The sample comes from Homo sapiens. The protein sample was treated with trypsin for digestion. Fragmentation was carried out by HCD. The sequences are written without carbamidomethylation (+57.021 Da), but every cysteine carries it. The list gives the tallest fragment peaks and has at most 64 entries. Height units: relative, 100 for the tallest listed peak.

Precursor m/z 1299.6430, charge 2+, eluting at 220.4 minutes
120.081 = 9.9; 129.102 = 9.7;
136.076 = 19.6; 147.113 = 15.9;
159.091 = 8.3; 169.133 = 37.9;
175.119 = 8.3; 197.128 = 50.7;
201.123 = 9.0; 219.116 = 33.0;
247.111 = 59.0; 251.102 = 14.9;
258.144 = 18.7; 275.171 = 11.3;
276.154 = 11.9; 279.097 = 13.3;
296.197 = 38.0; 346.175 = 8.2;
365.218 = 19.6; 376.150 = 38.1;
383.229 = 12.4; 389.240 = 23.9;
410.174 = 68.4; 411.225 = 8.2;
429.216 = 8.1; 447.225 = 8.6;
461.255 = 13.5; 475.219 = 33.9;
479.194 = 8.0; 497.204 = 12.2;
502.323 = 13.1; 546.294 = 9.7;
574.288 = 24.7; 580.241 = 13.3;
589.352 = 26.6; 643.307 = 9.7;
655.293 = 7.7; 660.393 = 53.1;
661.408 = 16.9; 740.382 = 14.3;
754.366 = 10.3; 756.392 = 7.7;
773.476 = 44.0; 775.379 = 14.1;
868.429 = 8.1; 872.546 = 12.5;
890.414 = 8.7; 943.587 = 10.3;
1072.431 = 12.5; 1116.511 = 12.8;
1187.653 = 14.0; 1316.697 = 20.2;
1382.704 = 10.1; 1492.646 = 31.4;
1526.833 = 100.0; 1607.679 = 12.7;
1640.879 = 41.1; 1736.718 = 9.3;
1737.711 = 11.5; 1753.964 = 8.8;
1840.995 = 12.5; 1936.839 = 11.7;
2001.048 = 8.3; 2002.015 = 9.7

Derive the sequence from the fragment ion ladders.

The neutral mass of the precursor (m/z 1299.6430, 2+) is 2597.271 Da.

y ions in order from the C-terminus, measured from water plus a proton (19.018):
y1 147.113: +128.095 = K
y2 276.154: +129.041 = E
y3 389.240: +113.086 = L/I
y4 502.323: +113.083 = L/I
y5 589.352: +87.029 = S
y6 660.393: +71.041 = A
y7 773.476: +113.083 = L/I
y8 872.546: +99.070 = V
y9 943.587: +71.041 = A
y11 1187.653: +244.066 = maybe D + E; order not shown
y12 1316.697: +129.044 = E
y14 1526.833: +210.136 = maybe L/I + P; order not shown
y15 1640.879: +114.046 = N
y16 1753.964: +113.085 = L/I
y17 1840.995: +87.031 = S
Remaining mass between the last y ion and MH+: 757.28 = a stretch of undetermined residues

b ions, from the N-terminus, starting at a proton (1.007):
b2 247.111: +246.104 = maybe M(+15.99) + V; order not shown
b3 410.174: +163.063 = Y
b4 497.204: +87.030 = S

Given the precursor mass, the b ion at 497.204 and the y ion at 1840.995 break bonds that are 261.09 apart: maybe C(+57.02) + T, or M(+15.99) + N; order not shown

From these steps alone: <gap 246.104>YS<gap 261.09>SLN<gap 210.136>E<gap 244.066>AVLASLLEK. Leu and Ile weigh the same, so both are written L.

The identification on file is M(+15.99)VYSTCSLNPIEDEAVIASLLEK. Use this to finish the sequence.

- M(+15.99)V: calculated 246.104, observed 246.104
- TC(+57.02): calculated 261.078, observed 261.09
- PI: calculated 210.137, observed 210.136
- DE: calculated 244.070, observed 244.066
Calculated mass 2597.260 Da; observed 2597.271 Da.

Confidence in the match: 99%
Assigned peaks:
mz,ion
129.102,y1-H2O
136.076,immonium Y
147.113,y1
201.123,internal SL
219.116,a2
247.111,b2
251.102,internal YS
258.144,y2-H2O
276.154,y2
346.175,b3-CH4SO
389.240,y3
410.174,b3
479.194,b4-H2O
497.204,b4
502.323,y4
580.241,b5-H2O
589.352,y5
655.293,internal PIEDEA
660.393,y6
773.476,y7
872.546,y8
943.587,y9
1187.653,y11
1316.697,y12
1526.833,y14
1640.879,y15
1753.964,y16
1840.995,y17